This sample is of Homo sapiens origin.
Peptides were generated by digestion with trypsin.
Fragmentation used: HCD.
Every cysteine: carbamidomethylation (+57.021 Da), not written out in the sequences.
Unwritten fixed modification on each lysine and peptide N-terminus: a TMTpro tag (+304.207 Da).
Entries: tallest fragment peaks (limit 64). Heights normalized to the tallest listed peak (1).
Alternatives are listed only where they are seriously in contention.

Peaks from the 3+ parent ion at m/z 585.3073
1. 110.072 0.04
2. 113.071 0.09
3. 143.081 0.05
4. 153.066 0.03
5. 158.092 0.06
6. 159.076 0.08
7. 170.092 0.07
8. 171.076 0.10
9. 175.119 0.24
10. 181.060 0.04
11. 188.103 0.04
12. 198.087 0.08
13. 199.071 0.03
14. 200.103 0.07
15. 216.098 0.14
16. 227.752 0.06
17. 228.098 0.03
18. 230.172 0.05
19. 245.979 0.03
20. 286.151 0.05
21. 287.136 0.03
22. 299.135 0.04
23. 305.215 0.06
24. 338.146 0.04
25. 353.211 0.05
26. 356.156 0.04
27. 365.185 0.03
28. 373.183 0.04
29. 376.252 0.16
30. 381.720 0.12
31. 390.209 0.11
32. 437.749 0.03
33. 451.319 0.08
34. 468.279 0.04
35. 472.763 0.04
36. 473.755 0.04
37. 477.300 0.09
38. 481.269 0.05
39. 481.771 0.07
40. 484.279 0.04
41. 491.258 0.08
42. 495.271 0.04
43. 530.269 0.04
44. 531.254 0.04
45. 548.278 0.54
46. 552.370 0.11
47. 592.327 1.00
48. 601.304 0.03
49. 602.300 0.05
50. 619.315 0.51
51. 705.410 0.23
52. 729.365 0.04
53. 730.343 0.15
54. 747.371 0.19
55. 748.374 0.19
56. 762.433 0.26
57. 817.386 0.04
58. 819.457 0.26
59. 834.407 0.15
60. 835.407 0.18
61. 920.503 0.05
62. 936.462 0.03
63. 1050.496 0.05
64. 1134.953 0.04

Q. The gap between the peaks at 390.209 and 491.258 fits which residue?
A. The observed gap, 101.049, agrees with the residue mass of threonine (T), 101.048.

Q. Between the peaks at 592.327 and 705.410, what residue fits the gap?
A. For a gap of 113.083, the match is leucine or isoleucine (L/I), with residue mass 113.084.

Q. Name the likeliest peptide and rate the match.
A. ATDLGGTSQAGTSQR
Posterior probability: 99%
Could also be: none found

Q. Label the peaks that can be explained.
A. 158.092 (y(1)-NH3); 159.076 (internal GT); 175.119 (y(1)); 188.103 (internal SQ-CO); 198.087 (internal SQ-H2O); 200.103 (internal QA); 216.098 (internal SQ); 286.151 (y(2)-NH3); 287.136 (internal SQA); 305.215 (intact tag); 365.185 (y(7)-H2O++); 373.183 (y(3)-NH3); 376.252 (b(1)); 390.209 (y(3)); 477.300 (b(2)); 491.258 (y(4)); 530.269 (y(5)-H2O); 531.254 (y(5)-NH3); 548.278 (y(5)); 592.327 (b(3)); 601.304 (y(6)-H2O); 619.315 (y(6)); 705.410 (b(4)); 729.365 (y(7)-H2O); 730.343 (y(7)-NH3); 747.371 (y(7)); 762.433 (b(5)); 817.386 (y(8)-NH3); 819.457 (b(6)); 834.407 (y(8)); 920.503 (b(7))